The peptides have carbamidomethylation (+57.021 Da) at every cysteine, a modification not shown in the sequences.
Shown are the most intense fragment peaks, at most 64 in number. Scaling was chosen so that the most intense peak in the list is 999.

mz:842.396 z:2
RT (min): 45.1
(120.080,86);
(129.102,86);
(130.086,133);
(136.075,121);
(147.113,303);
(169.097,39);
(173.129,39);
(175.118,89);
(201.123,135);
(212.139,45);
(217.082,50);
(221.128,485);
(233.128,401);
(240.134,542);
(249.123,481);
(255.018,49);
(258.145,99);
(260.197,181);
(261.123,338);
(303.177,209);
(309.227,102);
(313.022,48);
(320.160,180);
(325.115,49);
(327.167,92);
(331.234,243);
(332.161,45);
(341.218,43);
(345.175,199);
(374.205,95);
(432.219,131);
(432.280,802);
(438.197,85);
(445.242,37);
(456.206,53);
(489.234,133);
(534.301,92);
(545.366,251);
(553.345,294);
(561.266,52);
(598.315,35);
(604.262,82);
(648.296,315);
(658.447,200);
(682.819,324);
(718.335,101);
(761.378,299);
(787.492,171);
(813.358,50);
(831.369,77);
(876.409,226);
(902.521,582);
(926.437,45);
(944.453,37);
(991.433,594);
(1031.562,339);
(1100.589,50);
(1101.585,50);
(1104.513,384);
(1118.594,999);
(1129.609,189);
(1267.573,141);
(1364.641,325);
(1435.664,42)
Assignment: TFAPYIDDLSEEQR (99%)
PTMs: none | Calculated mass: 1682.7788 Da | Explained intensity: 40% | Bonds covered: 12 of 13 | From protein: Reticulon-1 (RTN1, Q16799) | Location: 259-272 | Species: Homo sapiens
What each peak is: 991.433 (y8), 221.128 (a2), 249.123 (b2), 1104.513 (y9), 1364.641 (y11), 682.819 (y11++), 648.296 (y5), 761.378 (y6), 876.409 (y7), 303.177 (y2), 320.160 (b3), 1267.573 (y10), 489.234 (internal PYID), 432.219 (y3), 136.075 (Imm-Y), 718.335 (y12++), 374.205 (internal PYI), 175.118 (y1), 120.080 (Imm-F), 604.262 (internal PYIDD), 561.266 (y4), 332.161 (internal APY), 1435.664 (y12), 445.242 (internal APYI)

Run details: Origin (species): Homo sapiens. Fragmentation mode: HCD.